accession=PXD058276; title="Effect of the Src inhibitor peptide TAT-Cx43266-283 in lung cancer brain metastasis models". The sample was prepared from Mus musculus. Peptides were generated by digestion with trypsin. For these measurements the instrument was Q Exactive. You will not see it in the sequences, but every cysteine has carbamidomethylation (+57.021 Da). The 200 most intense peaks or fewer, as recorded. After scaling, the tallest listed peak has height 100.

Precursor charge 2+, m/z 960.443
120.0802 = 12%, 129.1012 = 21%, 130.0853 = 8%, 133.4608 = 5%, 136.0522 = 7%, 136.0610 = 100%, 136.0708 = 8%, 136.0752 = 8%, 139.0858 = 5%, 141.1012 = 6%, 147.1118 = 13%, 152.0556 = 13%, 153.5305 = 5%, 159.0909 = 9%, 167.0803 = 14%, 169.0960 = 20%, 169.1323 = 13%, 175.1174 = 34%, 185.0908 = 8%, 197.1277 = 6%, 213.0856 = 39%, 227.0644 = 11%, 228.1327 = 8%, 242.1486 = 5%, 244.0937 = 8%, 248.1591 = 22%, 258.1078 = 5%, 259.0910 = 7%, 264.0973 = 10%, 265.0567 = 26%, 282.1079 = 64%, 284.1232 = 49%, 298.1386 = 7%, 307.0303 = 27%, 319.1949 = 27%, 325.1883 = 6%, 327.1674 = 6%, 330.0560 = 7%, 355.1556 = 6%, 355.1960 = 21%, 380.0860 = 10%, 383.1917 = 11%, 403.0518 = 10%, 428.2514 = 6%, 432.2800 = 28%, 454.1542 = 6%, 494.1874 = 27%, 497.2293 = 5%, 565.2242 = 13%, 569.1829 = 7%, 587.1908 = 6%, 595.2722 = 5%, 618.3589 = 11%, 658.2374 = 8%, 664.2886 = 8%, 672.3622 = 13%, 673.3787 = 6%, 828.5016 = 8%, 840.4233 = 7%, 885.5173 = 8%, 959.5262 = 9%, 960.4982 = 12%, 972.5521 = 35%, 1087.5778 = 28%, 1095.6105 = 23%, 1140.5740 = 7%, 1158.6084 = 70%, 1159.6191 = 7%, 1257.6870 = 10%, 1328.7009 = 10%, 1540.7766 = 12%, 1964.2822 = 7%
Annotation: y_1 147.1118; y_2 248.1591; y_3 319.1949; y_4 432.2800; y_5 618.3589; y_7 828.5016; y_8 885.5173; y_9 972.5521; y_10 1087.5778; y_11 1158.6084; y_12 1257.6870; y_13 1328.7009; y_15 1540.7766; b_2 265.0567; b_3 380.0860; y_1-H2O 129.1012; y_1-NH3 130.0853; b_2-H3PO4 167.0803; b_3-H3PO4 282.1079; b_5-H3PO4 494.1874; b_6-H3PO4 565.2242; b_7-H3PO4 664.2886; internal-PD-CO 185.0908; internal-PD 213.0856; internal-AVA 242.1486; internal-PDA 284.1232; internal-SGPL 355.1960; internal-PDAV 383.1917; internal-PDPDAV 595.2722; imm(W) 159.0909; y_11 M+1 1159.6191
Peptide call: S[Phospho]PDPDAVADSGPLWLATK (0.99)
Modifications: phosphorylation on S1
Matched intensity: 57%
Cleavages seen: 14 of 17
Protein: Ubiquitin carboxyl-terminal hydrolase 19 (Usp19, A0A991ELD7)
Taxon: Mus musculus